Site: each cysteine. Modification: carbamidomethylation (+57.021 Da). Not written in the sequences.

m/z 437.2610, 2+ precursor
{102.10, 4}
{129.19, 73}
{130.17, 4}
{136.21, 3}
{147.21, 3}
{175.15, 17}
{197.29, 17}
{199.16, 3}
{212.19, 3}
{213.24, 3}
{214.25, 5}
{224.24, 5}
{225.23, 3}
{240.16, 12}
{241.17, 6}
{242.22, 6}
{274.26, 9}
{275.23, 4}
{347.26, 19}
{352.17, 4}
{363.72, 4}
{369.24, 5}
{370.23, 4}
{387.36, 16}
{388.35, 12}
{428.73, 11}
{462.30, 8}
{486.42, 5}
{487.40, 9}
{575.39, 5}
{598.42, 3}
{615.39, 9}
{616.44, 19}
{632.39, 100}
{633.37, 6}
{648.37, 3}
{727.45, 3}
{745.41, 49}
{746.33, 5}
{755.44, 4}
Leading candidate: KIGLDTAR, confident
Modified residues: none | Molecular formula: C37H68N12O12 | Error: -0.6 ppm | Backbone bonds with an ion: 6 of 7 | Observed mass: 872.507 Da
Fragment annotation: [(175.15, "y1"), (214.25, "a2"), (224.24, "b2-H2O"), (242.22, "b2"), (347.26, "y3"), (462.30, "y4"), (575.39, "y5"), (615.39, "y6-NH3"), (632.39, "y6"), (633.37, "y6+i"), (727.45, "y7-H2O"), (745.41, "y7"), (746.33, "y7+i")]

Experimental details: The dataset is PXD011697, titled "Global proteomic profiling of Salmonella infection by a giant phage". In terms of species, the sample is from Salmonella phage SPN3US. Experimental condition: material: cells; medium: M9CA medium with glucose. Protease: trypsin. The experiment used Orbitrap Fusion Lumos as its mass spectrometer. Fragment m/z values are accurate only to about 0.5.